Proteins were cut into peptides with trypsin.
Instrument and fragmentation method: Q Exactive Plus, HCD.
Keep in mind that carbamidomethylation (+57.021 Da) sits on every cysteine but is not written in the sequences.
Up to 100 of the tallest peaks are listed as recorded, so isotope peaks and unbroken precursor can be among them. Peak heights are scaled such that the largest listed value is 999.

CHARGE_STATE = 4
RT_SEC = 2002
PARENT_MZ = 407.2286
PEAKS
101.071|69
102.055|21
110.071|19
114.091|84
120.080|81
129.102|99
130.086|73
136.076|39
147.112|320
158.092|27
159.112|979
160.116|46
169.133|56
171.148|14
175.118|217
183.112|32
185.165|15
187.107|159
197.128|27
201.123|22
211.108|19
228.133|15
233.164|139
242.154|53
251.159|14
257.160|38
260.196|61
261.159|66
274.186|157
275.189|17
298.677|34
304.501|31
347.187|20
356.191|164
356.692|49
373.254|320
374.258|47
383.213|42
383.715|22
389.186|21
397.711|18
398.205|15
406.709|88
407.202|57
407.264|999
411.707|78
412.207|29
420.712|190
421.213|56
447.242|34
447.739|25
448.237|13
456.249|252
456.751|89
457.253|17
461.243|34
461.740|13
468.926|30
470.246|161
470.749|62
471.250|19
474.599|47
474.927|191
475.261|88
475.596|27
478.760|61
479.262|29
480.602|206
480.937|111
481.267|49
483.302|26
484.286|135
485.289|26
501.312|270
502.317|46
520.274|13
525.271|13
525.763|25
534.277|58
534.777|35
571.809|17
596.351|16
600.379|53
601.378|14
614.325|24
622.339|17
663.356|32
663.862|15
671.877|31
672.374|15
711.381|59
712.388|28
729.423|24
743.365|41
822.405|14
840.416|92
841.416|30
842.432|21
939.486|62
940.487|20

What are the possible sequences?
SVPVRKDDEVQVVR
ID confidence: confident
Other possibilities: -

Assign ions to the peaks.
101.071 [immonium Q], 102.055 [immonium E], 158.092 [y1-NH3], 159.112 [a2], 160.116 [a2 13C], 169.133 [VP-CO internal], 175.118 [y1], 187.107 [b2], 197.128 [VP internal], 228.133 [VQ internal], 251.159 [y4++], 257.160 [y2-NH3], 274.186 [y2], 275.189 [y2 13C], 373.254 [y3], 374.258 [y3 13C], 383.213 [b7-NH3++], 383.715 [b7-NH3++ 13C], 480.602 [y12+++], 480.937 [y12+++ 13C], 481.267 [y12+++ 13C2], 483.302 [y4-H2O], 484.286 [y4-NH3], 485.289 [y4-NH3 13C], 501.312 [y4], 502.317 [y4 13C], 596.351 [PVRKD internal], 600.379 [y5], 601.378 [y5 13C], 622.339 [y10++], 663.356 [y11-NH3++], 663.862 [y11-NH3++ 13C], 671.877 [y11++], 672.374 [y11++ 13C], 711.381 [PVRKDD internal], 712.388 [PVRKDD internal 13C], 729.423 [y6]

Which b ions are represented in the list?
b2.